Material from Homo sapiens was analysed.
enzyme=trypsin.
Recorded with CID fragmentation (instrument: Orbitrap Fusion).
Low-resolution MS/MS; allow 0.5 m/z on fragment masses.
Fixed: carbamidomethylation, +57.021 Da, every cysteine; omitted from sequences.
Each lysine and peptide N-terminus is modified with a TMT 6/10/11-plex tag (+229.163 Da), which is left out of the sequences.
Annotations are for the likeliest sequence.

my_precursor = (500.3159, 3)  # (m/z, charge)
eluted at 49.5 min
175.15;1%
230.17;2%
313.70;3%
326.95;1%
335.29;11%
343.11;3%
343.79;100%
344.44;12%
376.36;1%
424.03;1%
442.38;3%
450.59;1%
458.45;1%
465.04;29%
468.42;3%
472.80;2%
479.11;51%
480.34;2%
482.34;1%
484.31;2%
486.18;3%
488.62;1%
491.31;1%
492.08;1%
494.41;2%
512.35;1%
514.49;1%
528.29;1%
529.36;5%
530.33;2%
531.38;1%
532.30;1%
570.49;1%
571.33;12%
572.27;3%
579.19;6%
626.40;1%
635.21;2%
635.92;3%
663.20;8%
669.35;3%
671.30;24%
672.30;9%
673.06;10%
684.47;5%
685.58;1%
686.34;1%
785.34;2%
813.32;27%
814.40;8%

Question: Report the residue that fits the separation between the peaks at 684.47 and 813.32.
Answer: Taking the difference yields 128.85, in agreement with glutamate (E), residue mass 129.04.

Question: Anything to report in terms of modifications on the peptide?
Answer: The answer is no.

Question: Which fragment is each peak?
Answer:
y4 2+ 343.79
y6 2+ +IE 465.04
y7 2+ +E 529.36
b2 +LV 442.38
b3 +E 571.33
b4 +I 684.47
b5 +E 813.32
b8 2+ +PGK 663.20
y4-NH3 669.35
parent-H2O 3+ 494.41
b4 isotope 685.58
b5 isotope 814.40

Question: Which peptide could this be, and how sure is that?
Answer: LVEIEPGKR
Conf.: confident